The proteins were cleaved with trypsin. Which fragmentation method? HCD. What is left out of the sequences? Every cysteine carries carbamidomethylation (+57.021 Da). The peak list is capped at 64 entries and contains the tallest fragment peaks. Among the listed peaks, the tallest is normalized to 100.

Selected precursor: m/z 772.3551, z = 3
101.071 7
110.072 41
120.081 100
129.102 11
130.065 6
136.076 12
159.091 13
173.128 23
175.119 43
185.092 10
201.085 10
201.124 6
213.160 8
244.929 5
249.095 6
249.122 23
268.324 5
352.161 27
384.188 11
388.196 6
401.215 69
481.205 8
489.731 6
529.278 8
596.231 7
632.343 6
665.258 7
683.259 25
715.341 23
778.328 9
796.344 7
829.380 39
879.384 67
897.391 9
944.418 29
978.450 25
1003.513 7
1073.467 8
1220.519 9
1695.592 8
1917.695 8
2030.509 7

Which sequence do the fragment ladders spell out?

The precursor m/z of 772.3551 at charge 3+ translates to a neutral mass of 2314.043 Da.

Reading from the C-terminal end, the y series starts at water plus a proton (19.018):
y1 175.119: +156.101 = R
y3 401.215: +226.096 = a mass that would fit E + P
y4 529.278: +128.063 = Q
y5 715.341: +186.063 = W
y6 829.380: +114.039 = N
y7 944.418: +115.038 = a gap consistent with D
y8 1073.467: +129.049 = E
y9 1220.519: +147.052 = F
Going from the last y ion to the whole peptide (MH+): 1094.53 = a gap of unknown composition

b series, reading in from the N-terminus, initial value a proton (1.007):
b(n) 352.161: +351.154 = a gap of unknown composition
b(n) 481.205: +129.044 = E
b(n) 596.231: +115.026 = D
b(n) 683.259: +87.028 = S
b(n) 796.344: +113.085 = L/I
b(n) 897.391: +101.047 = T

Given the precursor mass, the b ion at 897.391 and the y ion at 1220.519 break bonds that are 198.15 apart: a gap consistent with V + V

Putting the steps together: <351.154>EDSLT<198.15>FE<115.038>NWQ<226.096>R. This is not a full sequence. L is written for L/I.

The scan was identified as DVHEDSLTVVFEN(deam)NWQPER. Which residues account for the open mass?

The gap of 351.154 is DVH, calculated 351.154.
The gap of 198.15 is VV, calculated 198.137.
The gap of 115.038 is N(deam), calculated 115.027.
The gap of 226.096 is PE, calculated 226.095.
Whole peptide: calculated 2314.050 Da, measured 2314.043.

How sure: probable
Close rivals: DVHEDSLTVVFENN(deam)WQPER [outside chance]
Fragment ions (first sequence):
* 101.07 = imm. Q
* 110.07 = imm. H
* 120.08 = imm. F
* 159.09 = imm. W
* 173.13 = SL-28 internal
* 175.12 = y1
* 201.12 = SL internal
* 352.16 = b3
* 384.19 = y3-17
* 401.22 = y3
* 481.21 = b4
* 489.73 = b9-18^2
* 529.28 = y4
* 596.23 = b5
* 665.26 = b6-18
* 683.26 = b6
* 715.34 = y5
* 778.33 = b7-18
* 796.34 = b7
* 829.38 = y6
* 879.38 = b8-18
* 897.39 = b8
* 944.42 = y7
* 978.45 = b9-18
* 1073.47 = y8
* 1220.52 = y9